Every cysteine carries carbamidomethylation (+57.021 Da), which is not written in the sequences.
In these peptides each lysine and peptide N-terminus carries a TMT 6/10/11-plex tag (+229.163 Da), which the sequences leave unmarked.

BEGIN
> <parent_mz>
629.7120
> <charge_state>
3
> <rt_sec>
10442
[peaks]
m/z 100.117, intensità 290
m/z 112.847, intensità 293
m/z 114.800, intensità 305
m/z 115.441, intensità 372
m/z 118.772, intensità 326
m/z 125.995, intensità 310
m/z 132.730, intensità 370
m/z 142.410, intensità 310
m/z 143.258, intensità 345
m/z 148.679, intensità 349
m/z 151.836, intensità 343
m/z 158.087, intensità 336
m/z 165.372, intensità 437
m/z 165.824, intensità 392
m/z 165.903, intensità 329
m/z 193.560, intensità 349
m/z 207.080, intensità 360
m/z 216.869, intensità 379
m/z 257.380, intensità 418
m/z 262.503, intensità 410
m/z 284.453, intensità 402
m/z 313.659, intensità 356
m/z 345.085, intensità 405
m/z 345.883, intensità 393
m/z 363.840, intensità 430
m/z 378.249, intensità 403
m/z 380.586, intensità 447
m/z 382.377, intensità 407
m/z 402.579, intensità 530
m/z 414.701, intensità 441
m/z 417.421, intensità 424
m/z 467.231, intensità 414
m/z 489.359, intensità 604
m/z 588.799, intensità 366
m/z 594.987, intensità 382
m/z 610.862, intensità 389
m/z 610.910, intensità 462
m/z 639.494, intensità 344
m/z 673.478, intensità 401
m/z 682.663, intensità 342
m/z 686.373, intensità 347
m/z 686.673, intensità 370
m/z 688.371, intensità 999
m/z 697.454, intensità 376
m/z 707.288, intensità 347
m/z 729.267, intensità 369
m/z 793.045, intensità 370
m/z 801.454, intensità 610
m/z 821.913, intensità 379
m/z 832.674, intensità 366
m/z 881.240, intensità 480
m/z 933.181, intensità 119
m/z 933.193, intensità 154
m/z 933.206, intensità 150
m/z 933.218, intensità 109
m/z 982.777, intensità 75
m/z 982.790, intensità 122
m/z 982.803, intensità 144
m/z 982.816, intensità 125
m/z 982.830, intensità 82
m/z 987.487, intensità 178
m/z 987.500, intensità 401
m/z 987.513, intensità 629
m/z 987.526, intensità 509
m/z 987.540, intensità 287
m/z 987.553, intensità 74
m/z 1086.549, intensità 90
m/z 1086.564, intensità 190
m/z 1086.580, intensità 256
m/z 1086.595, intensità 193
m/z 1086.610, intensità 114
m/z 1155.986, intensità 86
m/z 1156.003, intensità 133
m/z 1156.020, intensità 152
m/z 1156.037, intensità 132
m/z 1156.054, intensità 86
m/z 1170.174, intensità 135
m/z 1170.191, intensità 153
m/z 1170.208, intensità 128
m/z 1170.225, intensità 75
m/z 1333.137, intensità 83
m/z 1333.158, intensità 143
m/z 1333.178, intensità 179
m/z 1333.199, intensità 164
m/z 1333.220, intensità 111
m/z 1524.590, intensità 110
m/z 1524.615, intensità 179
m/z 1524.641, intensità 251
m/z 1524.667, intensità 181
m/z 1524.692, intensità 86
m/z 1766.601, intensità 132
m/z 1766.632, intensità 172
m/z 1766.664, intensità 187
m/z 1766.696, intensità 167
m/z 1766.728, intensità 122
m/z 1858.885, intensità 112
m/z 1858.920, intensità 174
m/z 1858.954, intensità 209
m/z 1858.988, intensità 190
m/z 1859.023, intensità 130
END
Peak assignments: 489.36 (y2); 673.48 (y4); 688.37 (b4); 801.45 (b5); 987.51 (b7); 1086.60 (b8)
Proposed peptide: EVETIEGVQALLK, good
Mods: only the fixed ones
Formula: C79[13C]8H149N17[15N]2O26
Protein's organism: Mytilus galloprovincialis

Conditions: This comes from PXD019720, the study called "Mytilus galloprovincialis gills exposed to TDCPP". The sample was sourced from Mytilus galloprovincialis. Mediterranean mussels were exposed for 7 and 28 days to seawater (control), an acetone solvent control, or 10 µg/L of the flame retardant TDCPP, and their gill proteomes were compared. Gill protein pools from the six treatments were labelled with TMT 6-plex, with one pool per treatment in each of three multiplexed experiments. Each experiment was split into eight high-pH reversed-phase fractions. Recorded for this sample: run type: fraction series; material: gills; mixed conditions: control, solvent control (acetone) and TDCPP 10 µg/L at 7 and 28 days; extract: high pH reversed-phase peptide fraction; fraction: fraction 4. The proteins had been digested by trypsin. The mass spectrometer was LTQ Orbitrap Elite.